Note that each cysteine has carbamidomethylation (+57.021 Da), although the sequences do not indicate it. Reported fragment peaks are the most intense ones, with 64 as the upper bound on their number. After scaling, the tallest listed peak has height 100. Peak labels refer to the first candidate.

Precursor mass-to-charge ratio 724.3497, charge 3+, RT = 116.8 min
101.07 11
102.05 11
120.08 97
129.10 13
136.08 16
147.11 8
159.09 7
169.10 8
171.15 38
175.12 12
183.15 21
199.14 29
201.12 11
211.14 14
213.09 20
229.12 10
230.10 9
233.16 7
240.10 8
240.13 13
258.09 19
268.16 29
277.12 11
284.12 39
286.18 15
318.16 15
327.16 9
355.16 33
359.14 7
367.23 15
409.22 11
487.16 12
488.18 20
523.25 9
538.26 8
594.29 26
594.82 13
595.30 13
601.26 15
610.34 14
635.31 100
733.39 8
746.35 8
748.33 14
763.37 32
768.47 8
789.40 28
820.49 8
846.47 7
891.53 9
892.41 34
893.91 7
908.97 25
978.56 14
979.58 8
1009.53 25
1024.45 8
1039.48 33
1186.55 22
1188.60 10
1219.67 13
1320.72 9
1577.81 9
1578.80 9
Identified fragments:
mz,ion
175.12,y(1) +R
409.22,y(3) +AY
538.26,y(4) +E
635.31,y(5) +P
318.16,y(5)²⁺
763.37,y(6) +Q
892.41,y(7) +E
1039.48,y(8) +F
1186.55,y(9) +F
893.91,y(14)²⁺
199.14,b(2) +VV
286.18,b(3) +S
268.16,b(3)-H2O
367.23,b(4)-H2O
171.15,a(2)
277.12,FE internal
355.16,EQP internal
359.14,PCT internal
488.18,PCTE internal
601.26,PCTEL internal
748.33,PCTELF internal
101.07,imm(Q)
102.05,imm(E)
120.08,imm(F)
136.08,imm(Y)
Proposed sequence: VVSVPCTELFFEQPEAYR, strong, 90%
PTMs: only the fixed ones
Chemical formula: C99H147N23O30S
Matched intensity: 56%
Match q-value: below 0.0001

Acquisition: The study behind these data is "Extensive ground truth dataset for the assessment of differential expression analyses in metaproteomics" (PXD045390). The protein sample was treated with trypsin for digestion. Precursors were fragmented using HCD; instrument: Orbitrap Exploris 480.